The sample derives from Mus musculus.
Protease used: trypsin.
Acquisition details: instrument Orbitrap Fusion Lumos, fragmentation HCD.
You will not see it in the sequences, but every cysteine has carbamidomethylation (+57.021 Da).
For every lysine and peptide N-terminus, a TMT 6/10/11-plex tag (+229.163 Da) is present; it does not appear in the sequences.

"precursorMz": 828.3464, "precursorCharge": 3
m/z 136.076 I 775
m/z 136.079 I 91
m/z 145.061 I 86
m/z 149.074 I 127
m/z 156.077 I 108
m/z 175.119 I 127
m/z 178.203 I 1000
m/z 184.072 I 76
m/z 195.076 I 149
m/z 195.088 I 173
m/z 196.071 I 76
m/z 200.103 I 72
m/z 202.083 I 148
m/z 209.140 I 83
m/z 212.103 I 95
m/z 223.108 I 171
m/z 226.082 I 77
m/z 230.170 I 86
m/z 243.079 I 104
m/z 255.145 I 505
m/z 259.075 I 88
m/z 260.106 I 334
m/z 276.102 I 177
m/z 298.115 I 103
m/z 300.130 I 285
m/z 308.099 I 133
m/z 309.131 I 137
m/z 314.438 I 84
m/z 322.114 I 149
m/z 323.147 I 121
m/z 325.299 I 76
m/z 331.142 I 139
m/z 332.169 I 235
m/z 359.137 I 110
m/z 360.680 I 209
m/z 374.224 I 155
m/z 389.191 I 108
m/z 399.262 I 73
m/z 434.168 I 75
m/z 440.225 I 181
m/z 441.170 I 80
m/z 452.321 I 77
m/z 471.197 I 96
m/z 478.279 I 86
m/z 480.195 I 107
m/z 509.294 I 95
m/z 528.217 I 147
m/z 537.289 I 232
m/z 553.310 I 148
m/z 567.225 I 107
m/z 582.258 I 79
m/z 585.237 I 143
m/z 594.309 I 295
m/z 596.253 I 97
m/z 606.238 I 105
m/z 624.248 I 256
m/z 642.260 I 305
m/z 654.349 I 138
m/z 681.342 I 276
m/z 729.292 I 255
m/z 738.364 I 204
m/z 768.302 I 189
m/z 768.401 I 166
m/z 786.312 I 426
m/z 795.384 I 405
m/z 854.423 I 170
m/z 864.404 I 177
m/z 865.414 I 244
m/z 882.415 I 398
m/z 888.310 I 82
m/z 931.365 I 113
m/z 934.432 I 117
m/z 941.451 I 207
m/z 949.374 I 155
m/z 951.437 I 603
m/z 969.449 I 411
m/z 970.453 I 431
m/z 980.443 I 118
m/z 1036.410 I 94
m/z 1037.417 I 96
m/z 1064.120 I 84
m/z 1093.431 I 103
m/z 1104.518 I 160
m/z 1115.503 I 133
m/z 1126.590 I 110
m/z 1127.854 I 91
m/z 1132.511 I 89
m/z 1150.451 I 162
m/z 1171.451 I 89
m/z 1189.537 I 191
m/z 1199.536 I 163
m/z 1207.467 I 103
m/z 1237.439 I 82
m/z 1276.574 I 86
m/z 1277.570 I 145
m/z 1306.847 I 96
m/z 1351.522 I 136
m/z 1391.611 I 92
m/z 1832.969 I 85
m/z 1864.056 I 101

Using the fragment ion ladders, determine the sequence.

With m/z 828.3464 and charge 3+, the precursor has a neutral mass of 2482.017 Da.

y fragments, read from the C-terminus, starting with one water and one proton (19.018):
y? 300.130: +281.112 = an unresolved gap
y? 471.197: +171.067 = tentatively G + N, order unknown
y? 528.217: +57.020 = G
y? 585.237: +57.020 = G
y? 642.260: +57.023 = G
y? 729.292: +87.032 = S
y? 786.312: +57.020 = G
y? 949.374: +163.062 = Y
y? 1036.410: +87.036 = S
y? 1093.431: +57.021 = G
y? 1150.451: +57.020 = G
y? 1207.467: +57.016 = G
y? 1351.522: +144.055 = tentatively G + S, order unknown
From the end of the y ladder to the whole peptide (MH+): 1131.50 = an unresolved gap

b series (read from the N-terminus; start 1.007, a proton):
b2 374.224: +373.217 = tentatively G + S, after taking off the terminal +229.16, order unknown
b3 537.289: +163.065 = Y
b4 594.309: +57.020 = G
b5 681.342: +87.033 = S
b6 738.364: +57.022 = G
b7 795.384: +57.020 = G
b8 882.415: +87.031 = S
b9 969.449: +87.034 = S
b10 1132.511: +163.062 = Y
b11 1189.537: +57.026 = G
b12 1276.574: +87.037 = S

Result: [373.217]YGSGGSSYGSGGGSYGSGGG[171.067][281.112], incomplete where a mass is shown.

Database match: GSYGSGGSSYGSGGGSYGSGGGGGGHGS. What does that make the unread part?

Gap 373.217 -> [+229.1629]-GS (373.216)
Gap 171.067 -> GGG (171.064)
Gap 281.112 -> HGS (281.112)
The whole peptide comes to 2482.022 Da, against 2482.017 measured.

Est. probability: 0.99
Ion assignments:
m/z 300.130: y3
m/z 471.197: y6
m/z 528.217: y7
m/z 585.237: y8
m/z 642.260: y9
m/z 729.292: y10
m/z 786.312: y11
m/z 949.374: y12
m/z 1036.410: y13
m/z 1093.431: y14
m/z 1150.451: y15
m/z 1207.467: y16
m/z 1351.522: y18
m/z 374.224: b2
m/z 537.289: b3
m/z 594.309: b4
m/z 681.342: b5
m/z 738.364: b6
m/z 795.384: b7
m/z 882.415: b8
m/z 969.449: b9
m/z 1132.511: b10
m/z 1189.537: b11
m/z 1276.574: b12
m/z 145.061: y2-H2O
m/z 567.225: y8-H2O
m/z 624.248: y9-H2O
m/z 768.302: y11-H2O
m/z 931.365: y12-H2O
m/z 864.404: b8-H2O
m/z 951.437: b9-H2O
m/z 509.294: a3
m/z 854.423: a8
m/z 941.451: a9
m/z 1104.518: a10
m/z 184.072: int GSG-H2O
m/z 195.088: int GH
m/z 202.083: int GSG
m/z 309.131: int GGGH
m/z 136.076: Imm-Y
m/z 230.170: tag ion
m/z 970.453: b9 iso1
m/z 1037.417: y13 iso1